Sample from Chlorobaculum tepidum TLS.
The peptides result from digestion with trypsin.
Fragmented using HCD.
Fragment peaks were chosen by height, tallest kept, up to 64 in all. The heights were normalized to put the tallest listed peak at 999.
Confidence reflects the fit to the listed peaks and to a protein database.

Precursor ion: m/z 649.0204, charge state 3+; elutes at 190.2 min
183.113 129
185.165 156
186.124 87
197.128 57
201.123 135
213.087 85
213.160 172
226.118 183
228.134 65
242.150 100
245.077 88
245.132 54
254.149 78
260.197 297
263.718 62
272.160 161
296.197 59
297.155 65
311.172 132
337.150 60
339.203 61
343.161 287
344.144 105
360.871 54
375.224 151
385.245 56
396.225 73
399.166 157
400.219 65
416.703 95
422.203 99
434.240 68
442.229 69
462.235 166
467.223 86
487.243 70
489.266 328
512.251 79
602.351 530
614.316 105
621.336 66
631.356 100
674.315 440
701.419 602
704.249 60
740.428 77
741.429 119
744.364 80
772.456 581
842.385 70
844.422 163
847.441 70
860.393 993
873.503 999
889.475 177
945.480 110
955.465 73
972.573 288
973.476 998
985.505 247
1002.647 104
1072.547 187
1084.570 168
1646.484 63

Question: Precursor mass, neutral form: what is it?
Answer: From (m/z − 1.00728) × 3 we get 1944.039 Da.

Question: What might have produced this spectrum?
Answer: KGEFPDWLVTAVINDLK
Reliability: firm

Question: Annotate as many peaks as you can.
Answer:
int VT-18 183.113
int LV-28 185.165
b2 186.124
int VT 201.123
int PD 213.087
int LV 213.160
int IN 228.134
int VTA-18 254.149
y2 260.197
int VTA 272.160
b3-18 297.155
int IND 343.161
y3 375.224
int LVTA 385.245
int PDW 399.166
a4 434.240
int VIND 442.229
b4 462.235
b8^2+ 487.243
y4 489.266
int PDWL 512.251
y5 602.351
b6 674.315
y6 701.419
y7 772.456
b7-18 842.385
b7 860.393
y8 873.503
a8 945.480
b8-18 955.465
y9 972.573
b8 973.476
b9 1072.547